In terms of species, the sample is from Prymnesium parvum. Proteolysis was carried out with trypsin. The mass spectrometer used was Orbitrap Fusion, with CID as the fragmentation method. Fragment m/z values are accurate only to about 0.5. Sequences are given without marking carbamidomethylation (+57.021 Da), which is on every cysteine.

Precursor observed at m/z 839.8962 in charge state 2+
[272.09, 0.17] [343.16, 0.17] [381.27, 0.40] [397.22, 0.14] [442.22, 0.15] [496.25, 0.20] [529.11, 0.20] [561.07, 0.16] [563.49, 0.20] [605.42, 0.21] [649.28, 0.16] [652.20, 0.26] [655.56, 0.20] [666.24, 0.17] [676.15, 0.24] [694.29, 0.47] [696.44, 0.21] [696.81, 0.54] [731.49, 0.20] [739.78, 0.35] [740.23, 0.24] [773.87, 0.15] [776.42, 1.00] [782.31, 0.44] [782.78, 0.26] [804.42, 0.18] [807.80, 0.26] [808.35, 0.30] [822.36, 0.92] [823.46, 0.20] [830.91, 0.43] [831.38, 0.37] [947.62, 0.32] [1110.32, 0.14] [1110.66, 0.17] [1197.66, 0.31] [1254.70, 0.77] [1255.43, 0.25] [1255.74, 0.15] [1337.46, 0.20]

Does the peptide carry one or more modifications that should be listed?
No, none.

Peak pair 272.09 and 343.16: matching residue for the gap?
The residue mass of alanine (A) is 71.04, which matches the gap of 71.07.

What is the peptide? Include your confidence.
- SLSHGSYNNNYVARP	99%

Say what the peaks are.
272.09: y2 | 343.16: y3 | 397.22: a4 | 442.22: y4 | 605.42: y5 | 696.81: y12^2 | 739.78: y13^2 | 830.91: p-H2O^2 | 947.62: y8 | 1110.66: y9 | 1197.66: y10 | 1254.70: y11

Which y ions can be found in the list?
y2, y3, y4, y5, y8, y9, y10, y11, y12 and y13.

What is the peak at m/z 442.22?
The signal at m/z 442.22 is annotated y4: the last 4 residues (VARP), charge 1+.